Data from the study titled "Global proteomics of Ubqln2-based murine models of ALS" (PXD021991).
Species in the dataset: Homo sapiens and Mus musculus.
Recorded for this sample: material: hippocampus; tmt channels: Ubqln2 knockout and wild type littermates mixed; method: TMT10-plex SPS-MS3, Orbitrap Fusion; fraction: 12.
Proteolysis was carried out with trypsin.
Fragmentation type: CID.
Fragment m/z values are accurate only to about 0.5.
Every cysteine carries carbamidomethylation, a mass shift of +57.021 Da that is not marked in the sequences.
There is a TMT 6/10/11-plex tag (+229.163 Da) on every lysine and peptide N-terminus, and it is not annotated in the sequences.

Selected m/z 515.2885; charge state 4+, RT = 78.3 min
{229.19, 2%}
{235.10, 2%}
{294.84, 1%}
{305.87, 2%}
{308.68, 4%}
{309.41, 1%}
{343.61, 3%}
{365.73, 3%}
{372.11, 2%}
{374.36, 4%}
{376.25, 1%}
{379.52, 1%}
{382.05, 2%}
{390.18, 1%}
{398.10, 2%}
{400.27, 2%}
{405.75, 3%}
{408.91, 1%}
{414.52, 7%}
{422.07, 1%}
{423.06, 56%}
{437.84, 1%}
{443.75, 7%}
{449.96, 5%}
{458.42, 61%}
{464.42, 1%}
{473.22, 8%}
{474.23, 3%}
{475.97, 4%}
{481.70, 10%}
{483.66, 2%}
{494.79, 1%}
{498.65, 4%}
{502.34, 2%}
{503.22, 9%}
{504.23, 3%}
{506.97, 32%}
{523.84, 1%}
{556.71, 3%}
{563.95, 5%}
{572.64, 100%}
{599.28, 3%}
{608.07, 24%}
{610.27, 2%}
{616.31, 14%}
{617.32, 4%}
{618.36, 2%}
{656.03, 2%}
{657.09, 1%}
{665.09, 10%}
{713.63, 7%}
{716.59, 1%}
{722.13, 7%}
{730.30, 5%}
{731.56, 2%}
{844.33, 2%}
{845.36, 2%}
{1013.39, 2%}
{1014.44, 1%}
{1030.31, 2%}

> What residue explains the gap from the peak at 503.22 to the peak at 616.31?
Gap: 113.09 | Match: leucine or isoleucine (L/I) | Residue mass: 113.08

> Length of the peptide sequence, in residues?
14 residues long.

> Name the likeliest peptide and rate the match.
1. CLLNNADLAPHHPK (confidence 0.99)

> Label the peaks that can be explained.
y3^2+ = 305.87, y4^2+ = 374.36, y5^2+ or b5^2+ = 423.06, y6^2+ or b6^2+ = 458.42, y2 = 473.22, y2 isotope = 474.23, y11^3+ = 481.70, b2 = 503.22, b2 isotope = 504.23, b7-H2O^2+ = 506.97, y8^2+ or b8^2+ = 572.64, y9^2+ or b9^2+ = 608.07, y3 = 610.27, b3 = 616.31, b3 isotope = 617.32, y10^2+ = 665.09, y11^2+ = 722.13, b7-NH3 = 1013.39, b7-NH3 isotope = 1014.44